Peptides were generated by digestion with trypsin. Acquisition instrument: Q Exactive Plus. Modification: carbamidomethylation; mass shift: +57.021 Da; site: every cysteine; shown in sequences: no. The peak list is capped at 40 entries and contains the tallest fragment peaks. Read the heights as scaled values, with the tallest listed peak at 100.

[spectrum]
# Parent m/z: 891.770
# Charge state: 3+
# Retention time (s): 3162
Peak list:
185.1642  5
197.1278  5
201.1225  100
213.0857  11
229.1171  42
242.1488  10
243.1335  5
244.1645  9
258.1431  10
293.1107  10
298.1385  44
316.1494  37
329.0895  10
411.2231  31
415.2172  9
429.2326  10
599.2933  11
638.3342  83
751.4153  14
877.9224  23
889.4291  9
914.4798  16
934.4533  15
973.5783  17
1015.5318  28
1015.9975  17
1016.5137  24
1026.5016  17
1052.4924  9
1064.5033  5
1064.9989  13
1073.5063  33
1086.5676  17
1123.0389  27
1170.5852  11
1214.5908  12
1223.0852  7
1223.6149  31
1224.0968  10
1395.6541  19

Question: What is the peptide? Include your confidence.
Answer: DISLVDYIACKGDHATYLPHTAGR - 90%

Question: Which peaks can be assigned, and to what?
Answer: 201.1225 -> a2; 638.3342 -> y6; 298.1385 -> b3-H2O; 229.1171 -> b2; 316.1494 -> b3; 1073.5063 -> y19 2+; 411.2231 -> b4-H2O; 1223.6149 -> y11; 1015.5318 -> y9; 1123.0389 -> y20 2+; 877.9224 -> y16 2+; 1395.6541 -> y13; 1015.9975 -> y18 2+; 1086.5676 -> y10; 914.4798 -> y8; 934.4533 -> y17 2+; 751.4153 -> y7; 1064.9989 -> y19-NH3 2+; 1214.5908 -> y22-NH3 2+; 1170.5852 -> y21-H2O 2+; 429.2326 -> b4; 415.2172 -> internal SLVD; 1223.0852 -> y22 2+; 1064.5033 -> y19-H2O 2+

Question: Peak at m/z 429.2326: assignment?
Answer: m/z 429.2326 represents b4, namely the first 4 residues (DISL), charge 1+.